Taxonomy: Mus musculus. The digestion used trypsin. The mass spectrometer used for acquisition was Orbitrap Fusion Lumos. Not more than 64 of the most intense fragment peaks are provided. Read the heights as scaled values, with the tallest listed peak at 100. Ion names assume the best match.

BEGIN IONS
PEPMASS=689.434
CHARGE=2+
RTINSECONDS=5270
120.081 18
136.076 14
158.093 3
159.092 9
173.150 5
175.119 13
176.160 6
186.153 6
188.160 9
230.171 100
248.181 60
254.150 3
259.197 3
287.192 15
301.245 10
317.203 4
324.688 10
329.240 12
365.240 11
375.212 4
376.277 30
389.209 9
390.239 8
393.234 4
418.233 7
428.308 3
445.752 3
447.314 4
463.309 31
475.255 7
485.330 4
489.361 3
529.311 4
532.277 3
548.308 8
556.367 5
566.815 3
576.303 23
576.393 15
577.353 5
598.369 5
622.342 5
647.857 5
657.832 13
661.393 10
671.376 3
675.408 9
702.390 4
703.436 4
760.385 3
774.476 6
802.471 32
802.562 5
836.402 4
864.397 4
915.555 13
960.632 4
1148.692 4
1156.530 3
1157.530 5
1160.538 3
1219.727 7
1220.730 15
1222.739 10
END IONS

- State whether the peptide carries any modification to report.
  Yes. To be listed: a TMT 6/10/11-plex tag on the N-terminus and a TMT 6/10/11-plex tag on K9.

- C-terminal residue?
  K = lysine.

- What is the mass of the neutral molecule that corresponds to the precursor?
  Taking the proton mass 1.00728 off the m/z and then multiplying by 2 gives 1376.853 Da.

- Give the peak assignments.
  376.277 y1; 463.309 y2; 576.393 y3; 802.562 y5; 960.632 y7; 287.192 b1; 418.233 b2; 475.255 b3; 576.303 b4; 802.471 b6; 915.555 b7; 671.376 b5-H2O; 259.197 a1; 390.239 a2; 548.308 a4; 774.476 a6; 230.171 cleaved tag

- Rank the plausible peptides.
  [TMT6plex]-GMGTLLISK[TMT6plex]
Confidence: 99%
Alternatives: n/a